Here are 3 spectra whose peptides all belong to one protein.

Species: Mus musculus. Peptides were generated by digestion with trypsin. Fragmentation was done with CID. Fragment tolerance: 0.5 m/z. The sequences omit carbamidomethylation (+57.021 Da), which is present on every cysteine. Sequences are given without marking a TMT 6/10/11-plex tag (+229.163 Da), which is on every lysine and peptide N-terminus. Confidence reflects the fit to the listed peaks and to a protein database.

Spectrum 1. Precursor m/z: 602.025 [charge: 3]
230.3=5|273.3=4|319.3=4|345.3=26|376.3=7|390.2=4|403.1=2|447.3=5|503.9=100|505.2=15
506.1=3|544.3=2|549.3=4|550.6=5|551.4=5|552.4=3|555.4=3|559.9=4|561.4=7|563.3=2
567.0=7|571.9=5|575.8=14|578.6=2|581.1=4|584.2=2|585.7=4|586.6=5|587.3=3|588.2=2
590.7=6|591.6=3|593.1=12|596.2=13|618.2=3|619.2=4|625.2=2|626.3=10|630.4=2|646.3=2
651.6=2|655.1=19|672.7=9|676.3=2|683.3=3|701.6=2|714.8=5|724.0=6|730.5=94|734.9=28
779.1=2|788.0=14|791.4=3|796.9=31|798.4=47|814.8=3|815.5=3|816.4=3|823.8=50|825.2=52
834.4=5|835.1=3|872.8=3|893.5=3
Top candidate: DPLQDICKK (0.99)
Labelled peaks: 345.3 [b1]; 376.3 [y1]; 503.9 [y4++]; 555.4 [b3]; 561.4 [y5++]; 596.2 [prec-H2O+++]; 683.3 [b4]; 730.5 [y8++]; 798.4 [b5]

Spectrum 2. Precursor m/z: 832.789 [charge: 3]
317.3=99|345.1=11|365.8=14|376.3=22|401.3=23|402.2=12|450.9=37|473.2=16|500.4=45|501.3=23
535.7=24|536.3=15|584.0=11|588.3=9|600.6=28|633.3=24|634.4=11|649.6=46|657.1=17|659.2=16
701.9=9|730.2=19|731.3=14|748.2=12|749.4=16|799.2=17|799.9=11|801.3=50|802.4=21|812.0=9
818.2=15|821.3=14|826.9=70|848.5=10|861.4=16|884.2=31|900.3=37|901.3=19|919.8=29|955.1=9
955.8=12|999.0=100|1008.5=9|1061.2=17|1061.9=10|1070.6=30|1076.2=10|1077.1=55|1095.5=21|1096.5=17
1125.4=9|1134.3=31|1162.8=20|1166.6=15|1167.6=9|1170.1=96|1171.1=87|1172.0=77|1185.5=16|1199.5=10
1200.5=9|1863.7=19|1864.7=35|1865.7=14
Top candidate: DGVSAAAVVAEMASFLDTRK (0.99)
Labelled peaks: 317.3 [y3++ or a1]; 345.1 [b1]; 376.3 [y1]; 401.3 [b7++]; 450.9 [b8++]; 473.2 [a3]; 500.4 [b9++ or y11+++]; 535.7 [b10++]; 588.3 [b4]; 600.6 [b11++]; 633.3 [y3]; 634.4 [y3 iso1]; 649.6 [y9++]; 659.2 [b5]; 701.9 [b13++]; 730.2 [b6]; 748.2 [y4]; 749.4 [y11++]; 799.2 [y12++]; 801.3 [b7]; 802.4 [b7 iso1]; 818.2 [b15++]; 826.9 [prec-H2O+++]; 848.5 [y13++]; 861.4 [y5]; 884.2 [y14++]; 900.3 [b8]; 901.3 [b8 iso1]; 919.8 [y15++]; 955.1 [y16++]; 999.0 [y17++]; 1008.5 [y6]; 1061.2 [b19++]; 1070.6 [b10]; 1077.1 [y19++]; 1095.5 [y7]; 1096.5 [y7 iso1]; 1166.6 [y8]; 1167.6 [y8 iso1]; 1199.5 [b11]; 1200.5 [b11 iso1]; 1863.7 [b17]

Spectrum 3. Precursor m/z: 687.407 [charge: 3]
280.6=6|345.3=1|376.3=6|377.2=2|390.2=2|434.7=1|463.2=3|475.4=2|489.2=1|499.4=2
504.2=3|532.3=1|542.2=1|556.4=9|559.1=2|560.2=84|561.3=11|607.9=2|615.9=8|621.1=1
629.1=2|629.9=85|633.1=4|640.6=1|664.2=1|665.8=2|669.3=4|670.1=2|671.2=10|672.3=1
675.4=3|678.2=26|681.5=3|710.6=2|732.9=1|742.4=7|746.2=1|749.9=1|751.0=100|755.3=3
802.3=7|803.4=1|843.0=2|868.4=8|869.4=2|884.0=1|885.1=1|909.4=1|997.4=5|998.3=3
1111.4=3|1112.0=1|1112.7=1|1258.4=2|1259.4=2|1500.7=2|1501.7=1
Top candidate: LIDALIENFLEPSK (0.99)
Labelled peaks: 280.6 [y3++]; 376.3 [y1]; 377.2 [y1 iso1]; 463.2 [y2]; 499.4 [b7++]; 556.4 [b8++]; 560.2 [y3]; 561.3 [y3 iso1]; 629.9 [b9++]; 671.2 [y4-H2O]; 672.3 [y4-H2O iso1]; 678.2 [b10-NH3++]; 681.5 [prec-H2O+++]; 751.0 [b11++]; 755.3 [b5]; 802.3 [y5]; 803.4 [y5 iso1]; 843.0 [b13++]; 868.4 [b6]; 869.4 [b6 iso1]; 997.4 [b7]; 998.3 [b7 iso1]; 1111.4 [b8]; 1258.4 [b9]; 1259.4 [b9 iso1]; 1500.7 [b11]; 1501.7 [b11 iso1]

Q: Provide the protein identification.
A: Glucose 1,6-bisphosphate synthase (Pgm2l1, Q8CAA7).

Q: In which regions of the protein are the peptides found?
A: DPLQDICKK (230-238), DGVSAAAVVAEMASFLDTRK (448-467), LIDALIENFLEPSK (600-613).

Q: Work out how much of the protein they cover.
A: They cover 7% of the protein, 43 of its 621 residues.